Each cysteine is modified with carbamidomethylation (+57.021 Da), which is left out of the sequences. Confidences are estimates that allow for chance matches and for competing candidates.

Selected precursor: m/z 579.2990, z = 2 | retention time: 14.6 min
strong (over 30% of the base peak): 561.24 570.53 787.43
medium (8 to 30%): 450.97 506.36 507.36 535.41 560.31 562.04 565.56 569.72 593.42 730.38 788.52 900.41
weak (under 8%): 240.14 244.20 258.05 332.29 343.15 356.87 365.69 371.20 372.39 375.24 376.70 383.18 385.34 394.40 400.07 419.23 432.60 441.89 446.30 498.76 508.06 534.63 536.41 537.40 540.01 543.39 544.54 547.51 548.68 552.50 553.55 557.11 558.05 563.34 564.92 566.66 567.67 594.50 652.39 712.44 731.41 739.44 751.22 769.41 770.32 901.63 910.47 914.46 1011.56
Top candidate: GSLIGHSSGNTK
Probability correct: 0.99
Mods: none; Calculated mass: 1156.5836 Da; Error: -0.2 ppm; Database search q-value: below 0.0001; Order not fixed by the main ion series: G1-S2, G9-N10
Assigned peaks: 570.53 is precursor-H2O(2+); 787.43 is y8; 730.38 is y7; 593.42 is y6; 450.97 is y9(2+); 507.36 is y10(2+); 788.52 is y8 13C; 900.41 is y9; 506.36 is y5; 565.56 is b6; 240.14 is b3-H2O; 769.41 is y8-H2O; 258.05 is b3; 652.39 is b7; 1011.56 is b11; 731.41 is y7 13C; 910.47 is b10; 419.23 is y4; 739.44 is b8; 371.20 is b4; 594.50 is y6 13C; 712.44 is y7-H2O

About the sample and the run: The biological material was derived from Verticillium longisporum. The sample was digested using trypsin. Instrument: LTQ Orbitrap Velos, CID. Fragment m/z values are accurate only to about 0.5.